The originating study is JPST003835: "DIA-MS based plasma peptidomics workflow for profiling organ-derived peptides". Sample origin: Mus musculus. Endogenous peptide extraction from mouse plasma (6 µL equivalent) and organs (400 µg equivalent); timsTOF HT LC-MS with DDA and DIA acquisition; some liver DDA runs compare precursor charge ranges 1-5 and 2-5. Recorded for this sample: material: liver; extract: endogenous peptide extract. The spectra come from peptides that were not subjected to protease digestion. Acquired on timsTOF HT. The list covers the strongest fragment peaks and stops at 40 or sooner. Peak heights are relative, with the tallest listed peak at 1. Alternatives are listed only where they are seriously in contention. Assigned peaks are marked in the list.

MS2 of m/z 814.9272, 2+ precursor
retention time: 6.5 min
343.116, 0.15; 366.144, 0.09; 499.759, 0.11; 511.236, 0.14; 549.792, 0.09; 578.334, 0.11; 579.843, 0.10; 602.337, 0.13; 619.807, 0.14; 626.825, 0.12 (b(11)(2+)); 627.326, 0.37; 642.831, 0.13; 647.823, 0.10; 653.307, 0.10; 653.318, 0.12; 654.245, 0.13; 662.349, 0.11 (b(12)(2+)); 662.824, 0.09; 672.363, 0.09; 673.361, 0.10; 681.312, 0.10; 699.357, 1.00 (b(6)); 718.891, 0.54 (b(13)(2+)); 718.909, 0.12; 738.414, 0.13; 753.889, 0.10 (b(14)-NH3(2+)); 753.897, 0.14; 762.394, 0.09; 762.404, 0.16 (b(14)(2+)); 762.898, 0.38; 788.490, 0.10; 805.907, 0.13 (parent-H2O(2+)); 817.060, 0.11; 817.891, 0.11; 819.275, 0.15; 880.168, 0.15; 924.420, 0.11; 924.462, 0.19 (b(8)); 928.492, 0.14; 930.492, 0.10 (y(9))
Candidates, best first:
* RSQAQQPQKEAALSS [90%]
Theoretical neutral mass: 1627.8278 Da | Share of listed intensity explained: 37% | Bonds covered: 6 of 14 | Protein match: Protein LSM12 (Lsm12, Q9D0R8) | Location: 181-195 | Neutral mass: 1627.840 Da | Order taken from the database: R1-Q6, P7-Q8, K9-A11